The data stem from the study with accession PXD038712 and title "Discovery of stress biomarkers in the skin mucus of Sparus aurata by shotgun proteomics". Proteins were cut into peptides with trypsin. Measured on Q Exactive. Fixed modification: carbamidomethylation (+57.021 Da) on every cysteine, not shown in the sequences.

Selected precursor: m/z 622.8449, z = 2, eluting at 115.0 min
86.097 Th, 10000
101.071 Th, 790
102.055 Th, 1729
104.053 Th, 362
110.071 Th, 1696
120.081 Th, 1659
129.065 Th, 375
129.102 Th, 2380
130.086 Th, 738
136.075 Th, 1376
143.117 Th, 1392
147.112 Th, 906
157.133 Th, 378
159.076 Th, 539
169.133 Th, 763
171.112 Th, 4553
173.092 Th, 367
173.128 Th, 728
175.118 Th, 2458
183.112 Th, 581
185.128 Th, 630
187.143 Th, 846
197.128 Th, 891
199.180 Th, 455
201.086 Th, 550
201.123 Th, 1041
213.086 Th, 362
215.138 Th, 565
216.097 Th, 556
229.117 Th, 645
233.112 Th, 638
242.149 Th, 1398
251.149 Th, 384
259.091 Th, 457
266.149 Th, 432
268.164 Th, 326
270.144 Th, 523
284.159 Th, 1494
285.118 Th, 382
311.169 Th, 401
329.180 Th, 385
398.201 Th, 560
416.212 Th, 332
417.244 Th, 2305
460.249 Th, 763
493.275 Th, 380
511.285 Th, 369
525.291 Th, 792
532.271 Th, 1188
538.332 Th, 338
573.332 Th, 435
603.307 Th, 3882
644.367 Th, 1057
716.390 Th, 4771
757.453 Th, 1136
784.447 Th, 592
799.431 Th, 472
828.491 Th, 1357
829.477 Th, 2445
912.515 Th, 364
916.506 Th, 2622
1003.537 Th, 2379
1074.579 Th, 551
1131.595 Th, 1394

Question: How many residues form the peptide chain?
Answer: Length: 12 residues.

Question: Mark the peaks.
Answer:
- 86.097: imm L/I
- 101.071: int GA-CO
- 102.055: imm E
- 129.065: int GA
- 143.117: a2
- 157.133: int LA-CO
- 159.076: int AS
- 171.112: b2
- 173.128: int SL-CO
- 175.118: y1
- 183.112: int SL-H2O
- 185.128: int LA
- 201.123: int SL
- 216.097: int GAS
- 229.117: int DI
- 242.149: b3
- 311.169: b4-H2O
- 329.180: b4
- 398.201: b5-H2O
- 416.212: b5
- 417.244: y3
- 511.285: b6-H2O
- 532.271: y4
- 603.307: y5
- 716.390: y6
- 829.477: y7
- 916.506: y8
- 1003.537: y9
- 1074.579: y10
- 1131.595: y11

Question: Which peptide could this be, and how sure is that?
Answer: LGASSLLADIER
Estimated probability: 99%

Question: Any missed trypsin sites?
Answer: There are none.